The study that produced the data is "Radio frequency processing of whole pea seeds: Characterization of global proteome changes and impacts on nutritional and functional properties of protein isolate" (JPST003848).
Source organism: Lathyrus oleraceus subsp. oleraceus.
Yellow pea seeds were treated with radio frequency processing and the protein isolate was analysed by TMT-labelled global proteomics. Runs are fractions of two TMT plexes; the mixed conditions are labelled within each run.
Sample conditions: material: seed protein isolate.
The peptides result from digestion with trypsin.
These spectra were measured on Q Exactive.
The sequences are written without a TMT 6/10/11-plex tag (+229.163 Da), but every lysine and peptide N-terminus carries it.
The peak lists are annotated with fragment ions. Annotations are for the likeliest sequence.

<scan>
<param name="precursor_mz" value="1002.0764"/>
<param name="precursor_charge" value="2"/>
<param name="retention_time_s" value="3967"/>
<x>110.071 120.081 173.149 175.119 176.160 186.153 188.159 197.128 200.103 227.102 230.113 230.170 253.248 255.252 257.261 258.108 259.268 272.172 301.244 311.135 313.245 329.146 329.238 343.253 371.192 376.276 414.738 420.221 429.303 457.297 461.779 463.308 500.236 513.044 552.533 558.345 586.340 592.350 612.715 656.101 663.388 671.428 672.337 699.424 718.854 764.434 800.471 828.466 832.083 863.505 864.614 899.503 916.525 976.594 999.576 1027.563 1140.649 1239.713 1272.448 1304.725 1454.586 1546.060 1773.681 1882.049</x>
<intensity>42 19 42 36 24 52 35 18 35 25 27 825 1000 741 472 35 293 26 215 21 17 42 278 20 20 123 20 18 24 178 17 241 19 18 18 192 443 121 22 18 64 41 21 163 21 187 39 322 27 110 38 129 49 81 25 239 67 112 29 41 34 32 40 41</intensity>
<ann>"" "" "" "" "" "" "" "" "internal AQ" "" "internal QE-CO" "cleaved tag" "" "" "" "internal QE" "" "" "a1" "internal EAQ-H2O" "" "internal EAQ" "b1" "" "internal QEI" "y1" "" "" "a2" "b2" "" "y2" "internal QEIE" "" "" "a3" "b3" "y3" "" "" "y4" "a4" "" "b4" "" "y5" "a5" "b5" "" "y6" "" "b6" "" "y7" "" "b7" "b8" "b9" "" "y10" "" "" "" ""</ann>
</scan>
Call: VQEIEAQLVTAESK, 99%
Modified residues: only the fixed ones
Formula: C82[13C]8H153N19[15N]2O29
Species: Pisum sativum
Neutral mass: 2002.138 Da
Residues the ladder does not order: none